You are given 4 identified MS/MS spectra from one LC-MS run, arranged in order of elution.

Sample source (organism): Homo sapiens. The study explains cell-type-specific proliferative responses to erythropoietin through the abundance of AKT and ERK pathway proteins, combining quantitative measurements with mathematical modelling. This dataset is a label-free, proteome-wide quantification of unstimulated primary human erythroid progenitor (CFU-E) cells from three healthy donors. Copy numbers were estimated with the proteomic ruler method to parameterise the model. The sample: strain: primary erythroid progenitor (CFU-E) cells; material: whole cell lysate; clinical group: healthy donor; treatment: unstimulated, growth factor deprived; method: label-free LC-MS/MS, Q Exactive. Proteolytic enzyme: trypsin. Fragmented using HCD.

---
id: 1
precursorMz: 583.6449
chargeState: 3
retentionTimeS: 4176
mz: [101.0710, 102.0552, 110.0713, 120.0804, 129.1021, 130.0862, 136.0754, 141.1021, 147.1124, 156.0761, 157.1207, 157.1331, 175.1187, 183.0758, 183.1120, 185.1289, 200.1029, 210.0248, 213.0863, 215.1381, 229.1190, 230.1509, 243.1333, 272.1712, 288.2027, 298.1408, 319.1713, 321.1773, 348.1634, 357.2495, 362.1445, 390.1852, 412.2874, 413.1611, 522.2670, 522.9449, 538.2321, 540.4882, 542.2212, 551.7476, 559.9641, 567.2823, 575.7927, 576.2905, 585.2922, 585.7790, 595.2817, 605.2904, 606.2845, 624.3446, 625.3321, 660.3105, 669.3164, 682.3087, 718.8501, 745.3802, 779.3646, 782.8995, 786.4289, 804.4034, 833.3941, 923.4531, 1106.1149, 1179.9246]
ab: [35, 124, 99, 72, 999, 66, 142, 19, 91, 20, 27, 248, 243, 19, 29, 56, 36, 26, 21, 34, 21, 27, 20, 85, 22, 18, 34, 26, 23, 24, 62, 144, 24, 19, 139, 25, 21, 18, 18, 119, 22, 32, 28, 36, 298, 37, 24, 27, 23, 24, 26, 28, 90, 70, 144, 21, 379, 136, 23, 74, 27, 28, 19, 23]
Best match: AIKVEQ(deam)ATKPSFESGR, 99%
Precursor error: +1.4 ppm
Assignments: 102.06 = E immonium, 120.08 = F immonium, 157.13 = a2, 175.12 = y1, 185.13 = b2, 298.14 = y5^2+, 319.17 = y3, 390.19 = y7^2+, 412.29 = b4, 522.27 = y14^3+, 559.96 = y15^3+, 595.28 = y5, 660.31 = y12-H2O^2+, 669.32 = y12^2+, 682.31 = y6, 718.85 = y13^2+, 779.36 = y7, 782.90 = y14^2+

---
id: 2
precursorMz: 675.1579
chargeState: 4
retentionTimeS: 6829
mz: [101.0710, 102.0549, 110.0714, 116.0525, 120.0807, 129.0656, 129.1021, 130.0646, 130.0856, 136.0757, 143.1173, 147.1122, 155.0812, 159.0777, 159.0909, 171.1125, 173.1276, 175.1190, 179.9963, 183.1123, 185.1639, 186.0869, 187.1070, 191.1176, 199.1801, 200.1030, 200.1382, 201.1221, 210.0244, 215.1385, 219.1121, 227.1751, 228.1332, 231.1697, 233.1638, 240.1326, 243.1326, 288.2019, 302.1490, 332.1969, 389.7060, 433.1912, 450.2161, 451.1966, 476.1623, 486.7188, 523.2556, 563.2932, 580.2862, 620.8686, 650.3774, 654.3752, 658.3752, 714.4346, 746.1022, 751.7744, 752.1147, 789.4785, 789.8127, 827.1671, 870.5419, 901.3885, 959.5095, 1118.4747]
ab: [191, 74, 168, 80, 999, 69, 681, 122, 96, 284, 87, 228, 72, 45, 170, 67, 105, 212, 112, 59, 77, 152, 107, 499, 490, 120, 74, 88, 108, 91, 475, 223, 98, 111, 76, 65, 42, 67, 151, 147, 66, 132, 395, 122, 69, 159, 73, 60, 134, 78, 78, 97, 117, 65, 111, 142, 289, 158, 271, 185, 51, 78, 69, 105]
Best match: AFLIEEQKIVVKVLKAQAQSQKAK, 90%
Precursor error: +2.7 ppm
Assignments: 101.07 = Q immonium, 102.05 = E immonium, 120.08 = F immonium, 129.10 = y1-H2O, 130.09 = y1-NH3, 147.11 = y1, 191.12 = a2, 200.14 = y2-H2O, 201.12 = y2-NH3, 219.11 = b2, 332.20 = b3, 714.43 = y13^2+, 751.77 = y20^3+, 752.11 = y20^3+ isotope, 789.48 = y21^3+, 789.81 = y21^3+ isotope, 827.17 = y22^3+, 959.51 = b8

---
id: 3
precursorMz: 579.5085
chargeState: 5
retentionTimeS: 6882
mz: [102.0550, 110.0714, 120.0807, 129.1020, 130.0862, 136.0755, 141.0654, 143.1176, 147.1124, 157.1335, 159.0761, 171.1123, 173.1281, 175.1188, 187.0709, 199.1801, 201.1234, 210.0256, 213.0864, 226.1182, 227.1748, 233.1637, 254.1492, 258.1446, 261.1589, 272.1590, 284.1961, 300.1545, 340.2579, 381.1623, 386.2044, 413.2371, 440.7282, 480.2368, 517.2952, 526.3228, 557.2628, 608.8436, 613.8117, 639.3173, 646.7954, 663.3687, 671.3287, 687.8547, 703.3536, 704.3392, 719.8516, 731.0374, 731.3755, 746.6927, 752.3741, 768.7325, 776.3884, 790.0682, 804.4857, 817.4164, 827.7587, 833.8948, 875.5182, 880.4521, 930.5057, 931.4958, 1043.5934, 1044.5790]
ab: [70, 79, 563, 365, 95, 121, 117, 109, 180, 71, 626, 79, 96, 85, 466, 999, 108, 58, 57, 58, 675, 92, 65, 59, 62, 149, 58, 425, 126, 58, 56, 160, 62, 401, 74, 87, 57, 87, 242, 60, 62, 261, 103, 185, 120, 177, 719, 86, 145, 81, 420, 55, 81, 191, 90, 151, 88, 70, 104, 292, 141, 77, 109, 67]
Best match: DAIILIFANKQDLPDAM(ox)KPHEIQEK, 99%
Precursor error: +0.2 ppm
Assignments: 102.06 = E immonium, 110.07 = H immonium, 120.08 = F immonium, 129.10 = y1-H2O, 130.09 = y1-NH3, 147.11 = y1, 159.08 = a2, 187.07 = b2, 199.18 = int II-CO, 213.09 = int PD, 227.17 = int II, 233.16 = int IF-CO, 258.14 = y2-H2O, 261.16 = int IF, 272.16 = a3, 300.15 = b3, 340.26 = int IIL, 386.20 = y3-H2O, 413.24 = b4, 440.73 = y7^2+, 480.24 = y12^3+, 517.30 = y4, 526.32 = b5, 613.81 = y10^2+, 671.33 = y11^2+, 687.85 = y12-CH4SO^2+, 703.35 = y18^3+, 719.85 = y12^2+, 752.37 = y19^3+, 776.39 = y13^2+, 790.07 = y20^3+, 827.76 = y21^3+, 880.45 = y7

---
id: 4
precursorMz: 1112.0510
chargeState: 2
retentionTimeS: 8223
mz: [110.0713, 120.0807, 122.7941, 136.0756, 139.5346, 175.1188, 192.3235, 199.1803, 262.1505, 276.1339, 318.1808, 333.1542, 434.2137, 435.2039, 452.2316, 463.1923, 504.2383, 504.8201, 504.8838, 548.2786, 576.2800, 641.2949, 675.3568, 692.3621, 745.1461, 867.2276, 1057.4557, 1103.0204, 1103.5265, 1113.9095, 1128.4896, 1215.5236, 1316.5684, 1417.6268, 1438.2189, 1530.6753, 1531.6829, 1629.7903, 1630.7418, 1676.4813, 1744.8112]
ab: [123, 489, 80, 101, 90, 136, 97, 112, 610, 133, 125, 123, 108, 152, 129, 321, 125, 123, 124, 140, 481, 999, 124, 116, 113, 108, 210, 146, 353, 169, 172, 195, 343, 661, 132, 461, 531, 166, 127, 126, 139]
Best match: QFGFIVLTTSAGIMDHEEAR at M+1, 90%
Assignments: 110.07 = H immonium, 120.08 = F immonium, 175.12 = y1, 276.13 = b2, 318.18 = int GFI, 333.15 = b3, 463.19 = b4-NH3, 504.24 = y4, 576.28 = b5-NH3, 641.29 = y5, 675.36 = b6-NH3, 692.36 = b6, 1057.46 = y9, 1103.02 = p-NH3^2+, 1103.53 = p-NH3^2+ isotope, 1128.49 = y10, 1215.52 = y11, 1316.57 = y12, 1417.63 = y13, 1629.79 = y15